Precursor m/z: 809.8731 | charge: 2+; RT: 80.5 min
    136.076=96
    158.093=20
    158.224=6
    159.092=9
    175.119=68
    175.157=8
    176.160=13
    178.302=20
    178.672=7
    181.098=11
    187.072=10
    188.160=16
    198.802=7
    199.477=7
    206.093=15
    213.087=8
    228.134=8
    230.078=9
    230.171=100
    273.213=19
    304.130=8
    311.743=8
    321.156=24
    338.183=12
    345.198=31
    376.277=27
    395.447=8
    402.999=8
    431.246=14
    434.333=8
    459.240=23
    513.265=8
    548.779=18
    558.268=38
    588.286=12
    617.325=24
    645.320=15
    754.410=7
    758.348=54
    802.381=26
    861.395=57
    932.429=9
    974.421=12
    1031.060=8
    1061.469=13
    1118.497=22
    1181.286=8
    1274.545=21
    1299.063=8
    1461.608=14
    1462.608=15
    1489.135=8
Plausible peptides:
  [TMT6plex]-DNWTDAEGYYR, 0.99
Molecular formula: C69[13C]4H100N17[15N]O24
Mass error: +3.3 ppm
Precursor neutral mass: 1617.732 Da
Assignments:
    136.076=96 (imm Y)
    158.093=20 (y1-NH3+)
    158.224=6 (none)
    159.092=9 (imm W)
    175.119=68 (y1+)
    175.157=8 (none)
    176.160=13 (none)
    178.302=20 (none)
    178.672=7 (none)
    181.098=11 (none)
    187.072=10 (int(DA))
    188.160=16 (none)
    198.802=7 (none)
    199.477=7 (none)
    206.093=15 (none)
    213.087=8 (none)
    228.134=8 (none)
    230.078=9 (none)
    230.171=100 (tag ion)
    273.213=19 (none)
    304.130=8 (none)
    311.743=8 (none)
    321.156=24 (y2-NH3+)
    338.183=12 (y2+)
    345.198=31 (b1+)
    376.277=27 (none)
    395.447=8 (none)
    402.999=8 (none)
    431.246=14 (a2+)
    434.333=8 (none)
    459.240=23 (b2+)
    513.265=8 (none)
    548.779=18 (none)
    558.268=38 (y4+)
    588.286=12 (none)
    617.325=24 (a3+)
    645.320=15 (b3+)
    754.410=7 (none)
    758.348=54 (y6+)
    802.381=26 (none)
    861.395=57 (b5+)
    932.429=9 (b6+)
    974.421=12 (y8+)
    1031.060=8 (none)
    1061.469=13 (b7+)
    1118.497=22 (b8+)
    1181.286=8 (none)
    1274.545=21 (y10+)
    1299.063=8 (none)
    1461.608=14 (none)
    1462.608=15 (none)
    1489.135=8 (none)

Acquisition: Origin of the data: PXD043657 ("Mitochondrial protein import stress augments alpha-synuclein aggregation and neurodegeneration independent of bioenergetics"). The origin of the sample is Mus musculus. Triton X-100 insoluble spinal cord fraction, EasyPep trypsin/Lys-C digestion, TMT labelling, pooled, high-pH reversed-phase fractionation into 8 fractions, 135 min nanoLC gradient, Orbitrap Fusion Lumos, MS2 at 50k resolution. Experimental condition: material: spinal cord, Triton X-100 insoluble fraction; extract: 0.5% Triton X-100 insoluble fraction. Digestion was done with trypsin. MS/MS acquired on Orbitrap Fusion Lumos.